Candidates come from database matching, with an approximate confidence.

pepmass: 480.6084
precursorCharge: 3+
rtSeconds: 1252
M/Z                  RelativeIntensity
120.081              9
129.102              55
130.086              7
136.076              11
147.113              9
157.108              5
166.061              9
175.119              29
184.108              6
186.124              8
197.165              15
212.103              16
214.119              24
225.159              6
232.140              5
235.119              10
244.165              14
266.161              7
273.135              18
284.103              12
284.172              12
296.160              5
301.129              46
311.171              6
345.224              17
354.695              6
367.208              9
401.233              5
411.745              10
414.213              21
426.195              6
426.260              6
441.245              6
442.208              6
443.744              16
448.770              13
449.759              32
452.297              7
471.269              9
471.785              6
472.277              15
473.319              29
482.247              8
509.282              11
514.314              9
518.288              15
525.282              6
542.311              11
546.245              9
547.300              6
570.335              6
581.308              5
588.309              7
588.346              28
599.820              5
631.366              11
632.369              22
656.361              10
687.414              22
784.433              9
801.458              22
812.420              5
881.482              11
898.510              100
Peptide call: KIYHPNVDKLGR
Probability: 99%
Mods: none
Mass error: -0.8 ppm
Species: Homo sapiens
Matched peaks:
175.12  y1
232.14  y2
345.22  y3
473.32  y4
588.35  y5
687.41  y6
801.46  y7
401.23  y7 2+
898.51  y8
449.76  y8 2+
518.29  y9 2+
599.82  y10 2+
656.36  y11 2+
542.31  b4
157.11  y1-H2O
570.34  y5-H2O
784.43  y7-NH3
881.48  y8-NH3
441.25  y8-NH3 2+
509.28  y9-H2O 2+
225.16  b2-NH3
525.28  b4-NH3
514.31  a4
184.11  internal PN-CO
186.12  internal NV-CO
212.10  internal PN
214.12  internal NV
235.12  internal HP
273.14  internal YH-CO
301.13  internal YH
311.17  internal PNV
414.21  internal IYH
426.20  internal PNVD
136.08  imm. Y

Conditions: Derived from Homo sapiens. Recorded for this sample: clinical group: histologically normal; time: adult; material: natural killer cells; extract: basic reversed-phase peptide fractionation; method: basic reversed-phase fractionation, LTQ Orbitrap Elite; fraction: 13. Fragmented using HCD.